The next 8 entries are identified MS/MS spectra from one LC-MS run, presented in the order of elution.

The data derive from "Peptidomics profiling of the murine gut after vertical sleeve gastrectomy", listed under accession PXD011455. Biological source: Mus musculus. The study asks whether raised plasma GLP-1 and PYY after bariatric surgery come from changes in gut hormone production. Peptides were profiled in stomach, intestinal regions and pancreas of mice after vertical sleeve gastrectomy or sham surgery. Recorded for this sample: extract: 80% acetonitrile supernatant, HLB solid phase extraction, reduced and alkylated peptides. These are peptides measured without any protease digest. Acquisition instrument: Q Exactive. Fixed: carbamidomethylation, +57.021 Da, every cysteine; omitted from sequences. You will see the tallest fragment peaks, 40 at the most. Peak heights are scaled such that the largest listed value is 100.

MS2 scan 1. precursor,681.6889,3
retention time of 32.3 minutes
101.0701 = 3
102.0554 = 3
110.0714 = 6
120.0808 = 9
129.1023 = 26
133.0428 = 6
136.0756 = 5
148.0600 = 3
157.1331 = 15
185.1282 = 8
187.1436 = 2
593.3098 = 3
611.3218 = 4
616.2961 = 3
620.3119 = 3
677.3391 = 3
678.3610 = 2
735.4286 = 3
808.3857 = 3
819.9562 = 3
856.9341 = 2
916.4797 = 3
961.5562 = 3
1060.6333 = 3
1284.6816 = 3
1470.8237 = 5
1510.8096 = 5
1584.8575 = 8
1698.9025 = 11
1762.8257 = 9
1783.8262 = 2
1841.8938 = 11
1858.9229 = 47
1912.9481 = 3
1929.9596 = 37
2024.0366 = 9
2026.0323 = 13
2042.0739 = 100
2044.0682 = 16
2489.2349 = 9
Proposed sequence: IACNDYFVVNMKQKGKK 0.90
Error: +0.4 ppm
Bonds covered: 7 of 16
Precursor neutral mass: 2042.045 Da
Interpreted peaks: immonium Q 101.07, immonium F 120.08, y1-H2O 129.10, immonium C(cam) 133.04, immonium Y 136.08, a2 157.13, b2 185.13, y15^3 620.31, y12^2 735.43, y8 961.56, y9 1060.63, y13 1584.86, y14 1698.90, y15-NH3 1841.89, y15 1858.92, y16-NH3 1912.95, y16 1929.96

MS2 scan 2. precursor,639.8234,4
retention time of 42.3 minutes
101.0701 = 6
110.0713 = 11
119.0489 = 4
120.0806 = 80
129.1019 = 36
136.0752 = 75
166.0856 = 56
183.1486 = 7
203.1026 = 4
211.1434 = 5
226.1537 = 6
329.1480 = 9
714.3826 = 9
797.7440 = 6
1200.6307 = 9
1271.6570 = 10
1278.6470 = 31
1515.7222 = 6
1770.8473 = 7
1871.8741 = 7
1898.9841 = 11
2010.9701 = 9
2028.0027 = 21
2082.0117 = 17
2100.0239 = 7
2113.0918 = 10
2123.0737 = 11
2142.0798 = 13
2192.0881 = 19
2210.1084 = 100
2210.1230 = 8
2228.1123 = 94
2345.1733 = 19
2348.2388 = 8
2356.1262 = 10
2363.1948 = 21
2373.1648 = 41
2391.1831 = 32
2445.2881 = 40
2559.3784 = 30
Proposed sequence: KPLTLSSYQTNKERHDELSYF 0.90
Error: -0.4 ppm
Bonds covered: 4 of 20
Precursor neutral mass: 2555.264 Da
Interpreted peaks: immonium Q 101.07, immonium H 110.07, immonium F 120.08, immonium Y 136.08, y1 166.09, PL-CO internal 183.15, PL internal 211.14, b2 226.15, y2 329.15, b17-NH3 2010.97, b17 2028.00, b18-H2O 2123.07, b19-H2O 2210.12, b19 2228.11, a20 2363.19, b20-H2O 2373.16, b20 2391.18

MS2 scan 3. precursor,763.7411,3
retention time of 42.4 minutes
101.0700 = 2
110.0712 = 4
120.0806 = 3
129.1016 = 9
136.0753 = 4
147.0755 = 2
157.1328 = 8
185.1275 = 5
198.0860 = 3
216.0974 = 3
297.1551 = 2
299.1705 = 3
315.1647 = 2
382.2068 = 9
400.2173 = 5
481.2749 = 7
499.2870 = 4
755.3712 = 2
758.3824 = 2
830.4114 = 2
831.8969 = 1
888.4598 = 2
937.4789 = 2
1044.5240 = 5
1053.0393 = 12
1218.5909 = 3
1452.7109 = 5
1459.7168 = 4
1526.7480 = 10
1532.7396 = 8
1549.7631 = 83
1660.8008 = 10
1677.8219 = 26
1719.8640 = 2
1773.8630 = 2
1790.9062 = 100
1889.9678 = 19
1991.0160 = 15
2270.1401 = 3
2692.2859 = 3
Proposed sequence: AINTVLQPPANRPQERGDELA 0.90
Error: +6.2 ppm
Bonds covered: 7 of 20
Precursor neutral mass: 2288.201 Da
Interpreted peaks: immonium Q 101.07, a2 157.13, b2 185.13, NT-H2O internal 198.09, NT internal 216.10, NTV-H2O internal 297.16, b3 299.17, NTV internal 315.16, b4-H2O 382.21, b4 400.22, b5-H2O 481.27, b5 499.29, y15-H2O^2 830.41, y19-NH3^2 1044.52, y19^2 1053.04, y13 1452.71, y14-NH3 1532.74, y14 1549.76, y15-NH3 1660.80, y15 1677.82, y16 1790.91, y17 1889.97, y18 1991.02

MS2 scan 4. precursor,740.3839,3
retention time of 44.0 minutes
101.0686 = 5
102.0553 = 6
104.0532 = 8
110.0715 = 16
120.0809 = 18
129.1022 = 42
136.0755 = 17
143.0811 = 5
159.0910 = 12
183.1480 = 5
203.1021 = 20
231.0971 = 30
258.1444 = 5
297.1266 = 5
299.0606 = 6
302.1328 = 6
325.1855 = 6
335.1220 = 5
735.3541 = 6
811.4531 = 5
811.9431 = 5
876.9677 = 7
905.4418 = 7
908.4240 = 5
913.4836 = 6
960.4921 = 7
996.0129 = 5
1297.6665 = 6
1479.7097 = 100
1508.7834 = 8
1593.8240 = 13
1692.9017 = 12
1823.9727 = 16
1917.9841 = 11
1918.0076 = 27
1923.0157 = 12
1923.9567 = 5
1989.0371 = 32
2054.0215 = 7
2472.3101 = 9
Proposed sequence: TEAPLNPKANREKMTQIMF 0.90
Error: +2.7 ppm
Bonds covered: 4 of 18
Precursor neutral mass: 2218.130 Da
Interpreted peaks: immonium E 102.06, immonium M 104.05, immonium F 120.08, a2 203.10, b2 231.10, y2 297.13, b3 302.13, PLN internal 325.19, y13 1593.82, y16 1918.01, b17 1923.02, y17 1989.04

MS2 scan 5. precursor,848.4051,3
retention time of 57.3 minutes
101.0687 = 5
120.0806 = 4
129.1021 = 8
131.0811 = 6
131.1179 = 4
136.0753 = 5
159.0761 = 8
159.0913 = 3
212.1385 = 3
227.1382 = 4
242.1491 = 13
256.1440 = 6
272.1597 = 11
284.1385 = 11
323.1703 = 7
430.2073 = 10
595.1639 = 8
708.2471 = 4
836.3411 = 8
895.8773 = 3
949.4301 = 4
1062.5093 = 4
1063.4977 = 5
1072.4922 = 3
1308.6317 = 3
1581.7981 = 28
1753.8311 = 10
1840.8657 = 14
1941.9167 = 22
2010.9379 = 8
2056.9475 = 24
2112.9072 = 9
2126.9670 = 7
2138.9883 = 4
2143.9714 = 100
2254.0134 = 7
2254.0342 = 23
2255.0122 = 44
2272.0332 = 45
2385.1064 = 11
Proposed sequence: SAIQSDTSGDYRTVLLKICGEDD 0.99
Error: +3.0 ppm
Bonds covered: 13 of 22
Precursor neutral mass: 2542.193 Da
Interpreted peaks: a2 131.08, immonium Y 136.08, b2 159.08, IQ internal 242.15, b3 272.16, y5 595.16, y6 708.25, y7 836.34, y8 949.43, y9 1062.51, y19^2 1072.49, y13 1581.80, y15 1753.83, y16 1840.87, y17 1941.92, y18 2056.95, y19 2143.97, y20-H2O 2254.03, y20-NH3 2255.01, y20 2272.03, y21 2385.11

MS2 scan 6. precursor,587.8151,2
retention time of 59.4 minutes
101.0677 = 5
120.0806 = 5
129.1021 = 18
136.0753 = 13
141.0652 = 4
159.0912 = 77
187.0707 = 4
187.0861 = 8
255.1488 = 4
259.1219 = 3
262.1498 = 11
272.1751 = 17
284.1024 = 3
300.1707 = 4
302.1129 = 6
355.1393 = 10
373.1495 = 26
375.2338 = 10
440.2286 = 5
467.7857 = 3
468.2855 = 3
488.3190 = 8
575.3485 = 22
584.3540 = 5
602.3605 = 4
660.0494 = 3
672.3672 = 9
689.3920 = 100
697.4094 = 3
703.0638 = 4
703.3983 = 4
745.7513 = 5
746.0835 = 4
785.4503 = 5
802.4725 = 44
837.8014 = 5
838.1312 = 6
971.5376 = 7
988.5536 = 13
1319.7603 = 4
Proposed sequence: ADWINSIIRS 0.99
Error: +1.2 ppm
Bonds covered: 7 of 9
Precursor neutral mass: 1173.616 Da
Interpreted peaks: immonium W 159.09, b2 187.07, y2 262.15, WI-CO internal 272.18, WI internal 300.17, DW internal 302.11, b3-H2O 355.14, b3 373.15, y3 375.23, y4 488.32, y5 575.35, y6-NH3 672.37, y6 689.39, y7-NH3 785.45, y7 802.47, y8 988.55

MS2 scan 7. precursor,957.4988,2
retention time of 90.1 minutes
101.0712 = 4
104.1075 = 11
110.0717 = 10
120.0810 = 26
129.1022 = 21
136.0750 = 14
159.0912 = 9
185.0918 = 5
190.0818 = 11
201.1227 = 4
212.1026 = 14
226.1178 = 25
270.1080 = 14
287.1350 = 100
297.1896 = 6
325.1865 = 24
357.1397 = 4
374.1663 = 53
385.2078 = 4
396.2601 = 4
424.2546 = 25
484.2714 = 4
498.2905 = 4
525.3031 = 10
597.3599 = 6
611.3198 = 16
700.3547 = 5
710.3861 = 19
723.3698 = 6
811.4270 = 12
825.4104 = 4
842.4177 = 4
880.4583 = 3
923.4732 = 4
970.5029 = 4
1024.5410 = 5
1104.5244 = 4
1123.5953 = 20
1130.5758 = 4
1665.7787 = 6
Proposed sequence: (+42.01)-MIPQVVTSETVTVISPNG 0.90
Error: +0.8 ppm
Bonds covered: 6 of 17
Precursor neutral mass: 1912.983 Da
Interpreted peaks: immonium Q 101.07, SP internal 185.09, y2 190.08, VT internal 201.12, PN internal 212.10, PQ internal 226.12, y3-NH3 270.11, y3 287.14, PQV internal 325.19, y4-NH3 357.14, y4 374.17, PQVV internal 424.25, PQVVT internal 525.30, b5 611.32, b6 710.39, b7 811.43, b8-H2O 880.46

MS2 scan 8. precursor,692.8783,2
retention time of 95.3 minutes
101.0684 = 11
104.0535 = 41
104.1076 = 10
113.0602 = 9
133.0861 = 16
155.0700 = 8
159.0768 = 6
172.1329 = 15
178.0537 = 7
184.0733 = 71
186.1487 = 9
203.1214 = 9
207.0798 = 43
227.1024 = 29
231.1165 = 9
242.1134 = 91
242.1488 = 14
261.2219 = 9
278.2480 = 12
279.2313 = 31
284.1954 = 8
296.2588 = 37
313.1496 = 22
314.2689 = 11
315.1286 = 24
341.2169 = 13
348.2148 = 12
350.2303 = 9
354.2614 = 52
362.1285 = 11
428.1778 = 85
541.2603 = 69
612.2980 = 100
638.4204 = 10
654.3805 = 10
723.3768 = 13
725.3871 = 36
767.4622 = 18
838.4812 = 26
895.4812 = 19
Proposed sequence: (+42.01)-AQADIALIGLAVMG 0.99
Error: -0.8 ppm
Bonds covered: 8 of 13
Precursor neutral mass: 1383.742 Da
Interpreted peaks: immonium M 104.05, VM-CO internal 203.12, y2 207.08, VM internal 231.12, b2 242.11, GLA internal 242.15, LIG internal 284.20, b3 313.15, QAD internal 315.13, GLAV internal 341.22, b4 428.18, b5 541.26, b6 612.30, b7 725.39, b9 895.48